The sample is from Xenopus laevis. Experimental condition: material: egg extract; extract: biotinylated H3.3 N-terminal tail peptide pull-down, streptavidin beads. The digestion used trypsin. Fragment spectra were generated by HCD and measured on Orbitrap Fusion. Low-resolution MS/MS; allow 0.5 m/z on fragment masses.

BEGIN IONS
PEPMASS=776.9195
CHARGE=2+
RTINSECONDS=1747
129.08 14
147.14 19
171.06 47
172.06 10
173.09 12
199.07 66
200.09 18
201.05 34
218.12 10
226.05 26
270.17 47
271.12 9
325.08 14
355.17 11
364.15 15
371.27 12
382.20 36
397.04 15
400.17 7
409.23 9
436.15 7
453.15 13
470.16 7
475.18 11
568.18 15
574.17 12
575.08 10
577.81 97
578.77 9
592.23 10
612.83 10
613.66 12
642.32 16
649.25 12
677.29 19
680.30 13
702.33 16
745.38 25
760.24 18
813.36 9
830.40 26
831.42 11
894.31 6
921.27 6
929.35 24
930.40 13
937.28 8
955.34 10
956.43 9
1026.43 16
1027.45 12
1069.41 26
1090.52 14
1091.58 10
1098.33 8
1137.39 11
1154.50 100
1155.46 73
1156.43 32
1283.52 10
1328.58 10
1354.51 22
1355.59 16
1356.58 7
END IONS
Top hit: VVAEPQVQQVQEAK (prob. 0.99)
Modifications: none
Calculated monoisotopic mass: 1551.8257 Da
Error: -0.8 ppm
Explained intensity: 56%
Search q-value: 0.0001
From protein: La-related protein 4B isoform X2 (larp4b.L, A0A8J0VNF4)
Protein's organism: Xenopus laevis
Labelled peaks: y1 = 147.14, y2 = 218.12, y4 = 475.18, y5 = 574.17, y6 = 702.33, y7 = 830.40, y8 = 929.35, y10 = 1154.50, y10++ = 577.81, y11 = 1283.52, y11++ = 642.32, y12 = 1354.51, b2 = 199.07, b3 = 270.17, y1-H2O = 129.08, y2-NH3 = 201.05, y7-NH3 = 813.36, a2 = 171.06, a4 = 371.27, y7 iso1 = 831.42, y8 iso1 = 930.40, y10 iso1 = 1155.46, y12 iso1 = 1355.59